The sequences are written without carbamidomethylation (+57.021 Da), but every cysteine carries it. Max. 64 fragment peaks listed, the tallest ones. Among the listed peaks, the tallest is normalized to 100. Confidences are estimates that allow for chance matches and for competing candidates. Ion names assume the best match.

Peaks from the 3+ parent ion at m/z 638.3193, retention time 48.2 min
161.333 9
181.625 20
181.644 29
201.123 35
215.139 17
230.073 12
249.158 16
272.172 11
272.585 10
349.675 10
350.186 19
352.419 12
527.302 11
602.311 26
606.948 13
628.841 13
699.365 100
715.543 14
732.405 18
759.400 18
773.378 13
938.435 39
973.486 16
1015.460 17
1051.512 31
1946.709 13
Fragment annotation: a2 at 201.123, y6 2+ at 350.186, y5 at 602.311, y6 at 699.365, b8 at 938.435, b9 at 1051.512
Peptide: DIVDHTWALYPPTEQK (prob. 0.90)
Elemental formula: C88H129N21O27
Bond coverage: 4 of 15
Protein match: Arrestin-related trafficking adapter 3 (ALY2, P47029)
Observed mass: 1911.936 Da
Order not shown by the fragments: D1-A8, P12-K16

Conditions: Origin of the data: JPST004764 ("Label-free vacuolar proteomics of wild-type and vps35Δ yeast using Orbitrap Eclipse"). organism=Saccharomyces cerevisiae. Conditions of this sample: strain: BY4741; material: isolated vacuoles; genotype: wild type; time: stationary phase. Proteins were proteolysed with trypsin. MS2 spectra: HCD, acquired on Orbitrap Eclipse.